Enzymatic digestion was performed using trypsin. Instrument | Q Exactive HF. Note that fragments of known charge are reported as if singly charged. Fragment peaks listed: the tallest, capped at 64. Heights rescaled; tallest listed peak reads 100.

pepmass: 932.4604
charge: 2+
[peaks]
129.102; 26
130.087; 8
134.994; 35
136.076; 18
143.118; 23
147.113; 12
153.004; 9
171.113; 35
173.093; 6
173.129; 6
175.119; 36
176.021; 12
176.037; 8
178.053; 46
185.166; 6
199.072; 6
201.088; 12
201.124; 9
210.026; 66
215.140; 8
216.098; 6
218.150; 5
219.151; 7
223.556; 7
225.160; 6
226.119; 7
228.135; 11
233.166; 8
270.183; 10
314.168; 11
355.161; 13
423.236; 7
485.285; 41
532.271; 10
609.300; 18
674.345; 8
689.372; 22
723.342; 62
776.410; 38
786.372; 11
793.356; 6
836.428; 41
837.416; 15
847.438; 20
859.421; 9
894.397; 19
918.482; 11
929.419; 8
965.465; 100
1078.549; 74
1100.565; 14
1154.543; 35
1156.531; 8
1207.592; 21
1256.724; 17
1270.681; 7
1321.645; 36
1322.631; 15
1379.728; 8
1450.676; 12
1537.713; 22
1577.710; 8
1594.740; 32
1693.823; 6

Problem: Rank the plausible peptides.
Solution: AVVGSENEIEINGETFR (confidence 0.99)

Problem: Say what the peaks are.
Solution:
y1 175.12
y3 423.24
y5 609.30
y6 723.34
y7 836.43
y8 965.47
y9 1078.55
y10 1207.59
y11 1321.65
y12 1450.68
y13 1537.71
y14 1594.74
y15 1693.82
b2 171.11
b3 270.18
b8 786.37
y14-NH3 1577.71
a2 143.12
internal IN 228.14

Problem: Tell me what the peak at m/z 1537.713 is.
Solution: You are looking at y13 at m/z 1537.713, which corresponds to the last 13 residues (SENEIEINGETFR), charge 1+.

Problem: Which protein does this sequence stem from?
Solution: Cell division control protein 10 (CDC10, P25342, Saccharomyces cerevisiae), residues 233 to 249.